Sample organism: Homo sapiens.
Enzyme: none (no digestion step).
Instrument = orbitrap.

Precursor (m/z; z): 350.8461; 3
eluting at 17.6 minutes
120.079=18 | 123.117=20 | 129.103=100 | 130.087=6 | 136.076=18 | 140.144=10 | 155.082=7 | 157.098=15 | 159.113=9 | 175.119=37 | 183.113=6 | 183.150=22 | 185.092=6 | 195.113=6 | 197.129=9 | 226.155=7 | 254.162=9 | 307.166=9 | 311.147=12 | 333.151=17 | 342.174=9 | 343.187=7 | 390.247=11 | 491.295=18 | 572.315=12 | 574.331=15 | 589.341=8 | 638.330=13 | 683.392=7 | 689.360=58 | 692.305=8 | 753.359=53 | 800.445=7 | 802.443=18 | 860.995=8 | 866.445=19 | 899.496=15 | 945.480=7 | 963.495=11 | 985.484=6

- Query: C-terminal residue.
  Arginine [R].

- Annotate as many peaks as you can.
  175.119: y1 +R, 390.247: y3 +SK, 491.295: y4 +T, 638.330: y5 +M[Oxidation], 753.359: y6 +D, 866.445: y7 +I, 963.495: y8 +P, 185.092: b2 +SP, 574.331: y5-CH4SO, 689.360: y6-CH4SO, 802.443: y7-CH4SO, 899.496: y8-CH4SO, 945.480: y8-H2O, 157.098: a2

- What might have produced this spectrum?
  SPIDM[Oxidation]TSKR
Match confidence: high, 99%

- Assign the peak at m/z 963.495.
  That's y8 at m/z 963.495, in other words the last 8 residues (PIDMTSKR), charge 1+.

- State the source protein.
  Nuclear factor interleukin-3-regulated protein (NFIL3, Q16649), residues 353 to 361.